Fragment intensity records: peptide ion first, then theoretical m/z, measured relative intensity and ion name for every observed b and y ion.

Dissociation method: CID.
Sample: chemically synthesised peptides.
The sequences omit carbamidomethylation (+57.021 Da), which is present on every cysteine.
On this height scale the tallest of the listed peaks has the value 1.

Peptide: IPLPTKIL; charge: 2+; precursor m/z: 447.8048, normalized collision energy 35
<pre>
132.102|0.01 [y1]
211.144|0.33 [b2]
245.186|0.04 [y2]
286.194|0.05 [y5++]
324.228|0.18 [b3]
325.715|0.06 [b6++]
342.736|0.18 [y6++]
373.281|0.08 [y3]
382.257|0.12 [b7++]
391.263|1.00 [y7++]
474.329|0.02 [y4]
571.381|0.80 [y5]
650.424|0.11 [b6]
684.465|0.27 [y6]
763.508|0.06 [b7]
781.518|0.13 [y7]
</pre>

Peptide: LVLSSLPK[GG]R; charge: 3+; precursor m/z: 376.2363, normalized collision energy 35
<pre>
175.119|0.04 [y1]
213.160|0.18 [b2]
257.658|0.28 [y3++]
314.200|0.02 [y4++]
326.244|0.02 [b3]
357.716|0.19 [y5++]
401.233|0.06 [y6++]
413.276|0.02 [b4]
417.257|0.02 [y2]
457.775|1.00 [y7++]
500.308|0.07 [b5]
507.309|0.16 [y8++]
514.310|0.26 [y3]
613.392|0.02 [b6]
714.426|0.02 [y5]
</pre>

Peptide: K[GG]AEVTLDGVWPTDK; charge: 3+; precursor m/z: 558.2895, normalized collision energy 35
<pre>
262.140|0.02 [y2]
314.182|0.03 [b2]
323.663|0.11 [y5++]
363.187|0.02 [y3]
373.198|0.04 [y6++]
378.716|0.06 [b6++]
401.708|0.07 [y7++]
436.230|0.18 [b7++]
443.225|0.03 [b3]
459.222|0.05 [y8++]
460.240|0.36 [y4]
464.740|0.06 [b8++]
514.275|1.00 [b9++]
515.764|0.20 [y9++]
542.293|0.09 [b4]
607.314|0.36 [b10++]
643.341|0.05 [b5]
646.320|0.84 [y5]
655.841|0.02 [b11++]
680.343|0.01 [y12++]
706.364|0.04 [b12++]
745.388|0.08 [y6]
756.425|0.06 [b6]
763.878|0.07 [b13++]
802.409|0.07 [y7]
871.452|0.05 [b7]
917.436|0.05 [y8]
928.473|0.06 [b8]
1027.542|0.02 [b9]
</pre>

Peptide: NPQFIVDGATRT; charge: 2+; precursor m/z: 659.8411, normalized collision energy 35
<pre>
276.167|0.04 [y2]
340.162|0.06 [b3]
377.214|0.07 [y3]
448.251|0.03 [y4]
487.230|0.11 [b4]
505.273|0.20 [y5]
554.293|0.12 [y10++]
600.314|1.00 [b5]
602.820|0.44 [y11++]
620.300|0.23 [y6]
699.382|0.09 [b6]
719.368|0.27 [y7]
814.409|0.11 [b7]
832.452|0.27 [y8]
871.431|0.02 [b8]
942.468|0.04 [b9]
979.521|0.19 [y9]
1043.516|0.02 [b10]
1107.579|0.03 [y10]
</pre>

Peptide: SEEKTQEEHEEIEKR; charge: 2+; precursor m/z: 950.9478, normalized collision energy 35
<pre>
303.214|0.39 [y2]
346.124|0.06 [b3]
416.688|0.02 [b7++]
432.257|0.18 [y3]
470.746|0.03 [y7++]
474.219|0.09 [b4]
545.341|0.39 [y4]
575.267|0.14 [b5]
674.383|0.35 [y5]
703.326|0.18 [b6]
714.342|0.31 [y11++]
735.323|0.02 [b12++]
778.389|0.54 [y12++]
803.426|0.53 [y6]
832.368|0.18 [b7]
842.910|1.00 [y13++]
863.892|0.03 [b14++]
907.432|0.02 [y14++]
940.485|0.86 [y7]
961.411|0.04 [b8]
1069.527|0.68 [y8]
1098.470|0.25 [b9]
1198.570|0.70 [y9]
1227.512|0.30 [b10]
1326.628|0.52 [y10]
1356.555|0.28 [b11]
1427.676|0.72 [y11]
1469.639|0.29 [b12]
1598.682|0.57 [b13]
1726.777|0.31 [b14]
</pre>

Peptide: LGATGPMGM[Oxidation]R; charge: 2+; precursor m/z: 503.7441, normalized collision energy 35
<pre>
171.113|0.12 [b2]
175.119|0.06 [y1]
242.150|0.12 [b3]
304.138|0.10 [y5++]
322.154|0.02 [y2]
332.649|0.08 [y6++]
343.198|0.21 [b4]
379.176|0.21 [y3]
383.173|0.26 [y7++]
400.219|0.22 [b5]
418.691|0.35 [y8++]
447.202|0.11 [y9++]
510.216|0.02 [y4]
607.269|0.82 [y5]
628.312|0.07 [b7]
664.291|1.00 [y6]
765.338|0.45 [y7]
832.369|0.03 [b9]
836.375|0.07 [y8]
893.397|0.14 [y9]
</pre>

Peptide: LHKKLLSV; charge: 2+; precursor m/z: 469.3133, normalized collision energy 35
<pre>
205.118|0.03 [y2]
251.150|0.17 [b2]
310.716|0.01 [b5++]
367.258|0.03 [b6++]
379.245|0.03 [b3]
410.774|1.00 [b7++]
412.771|0.29 [y7++]
507.340|0.02 [b4]
559.381|0.04 [y5]
620.424|0.02 [b5]
687.476|0.23 [y6]
733.508|0.04 [b6]
820.540|0.12 [b7]
</pre>

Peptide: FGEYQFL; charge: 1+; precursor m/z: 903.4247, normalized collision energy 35
<pre>
334.140|0.14 [b3]
407.229|0.10 [y3]
497.203|0.17 [b4]
570.292|0.06 [y4]
625.262|0.67 [b5]
699.335|0.02 [y5]
756.356|0.04 [y6]
772.330|1.00 [b6]
</pre>

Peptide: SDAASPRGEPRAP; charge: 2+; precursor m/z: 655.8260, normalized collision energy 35
<pre>
274.103|0.01 [b3]
343.209|0.03 [y3]
432.173|0.02 [b5]
440.262|0.55 [y4]
483.759|0.02 [y9++]
519.278|0.02 [y10++]
554.797|1.00 [y11++]
562.776|0.12 [b11++]
569.304|0.02 [y5]
598.294|0.12 [b12++]
612.310|0.03 [y12++]
626.326|0.03 [y6]
685.326|0.02 [b7]
871.390|0.49 [b9]
</pre>

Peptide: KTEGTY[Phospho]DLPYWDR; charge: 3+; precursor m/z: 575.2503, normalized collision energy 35
<pre>
290.146|0.02 [y2]
359.193|0.01 [b3]
368.674|1.00 [y5++]
425.216|0.03 [y6++]
438.163|0.05 [b7++]
476.225|0.15 [y3]
494.705|0.40 [b8++]
517.262|0.01 [b5]
543.231|0.19 [b9++]
624.763|0.07 [b10++]
639.289|0.13 [y4]
717.802|0.02 [b11++]
736.341|0.48 [y5]
775.316|0.02 [b12++]
798.324|0.01 [y12++]
875.318|0.15 [b7]
988.402|0.34 [b8]
</pre>